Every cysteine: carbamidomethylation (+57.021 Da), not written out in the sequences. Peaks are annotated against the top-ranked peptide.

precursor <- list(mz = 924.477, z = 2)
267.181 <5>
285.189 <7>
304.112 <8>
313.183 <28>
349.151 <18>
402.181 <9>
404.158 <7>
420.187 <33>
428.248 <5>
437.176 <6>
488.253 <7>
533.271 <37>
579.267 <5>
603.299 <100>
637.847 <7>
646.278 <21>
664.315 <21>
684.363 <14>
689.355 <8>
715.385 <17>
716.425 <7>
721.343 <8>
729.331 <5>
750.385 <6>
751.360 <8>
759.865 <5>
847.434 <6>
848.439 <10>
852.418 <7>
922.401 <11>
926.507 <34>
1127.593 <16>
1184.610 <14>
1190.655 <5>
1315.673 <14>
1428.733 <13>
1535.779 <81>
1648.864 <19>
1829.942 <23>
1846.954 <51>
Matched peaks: 428.248 is y4, 684.363 is y7 +GQA, 847.434 is y8 +Y, 1535.779 is y14, 1648.864 is y15 +I, 313.183 is b3 +QAI, 759.865 is y14-17(2+), 285.189 is a3, 689.355 is internal PTFETI
Possible identities:
1. QAIPTFETIYGQAPSPK (confidence 0.90)
Elemental formula: C85H130N20O26 | Explained intensity: 25% | Bonds covered: 5 of 16 | Precursor neutral mass: 1846.939 Da | Residues whose order the peaks leave open: Q1-A2, P4-I9, G11-A13, P14-K17
Further peaks fit a co-eluting peptide: ANYAIMGGGSPLLPETEK/2 at m/z 924.46, with 349.151 is b3, 420.187 is b4, 533.271 is b5, 603.299 is y5, 664.315 is b6, 1127.593 is y11, 1184.610 is y12, 1428.733 is y14

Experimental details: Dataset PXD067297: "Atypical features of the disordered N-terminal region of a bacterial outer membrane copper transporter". The biological material was derived from Caulobacter vibrioides NA1000. Proteins were cut into peptides with trypsin. Measurements were performed with timsTOF Pro as the instrument.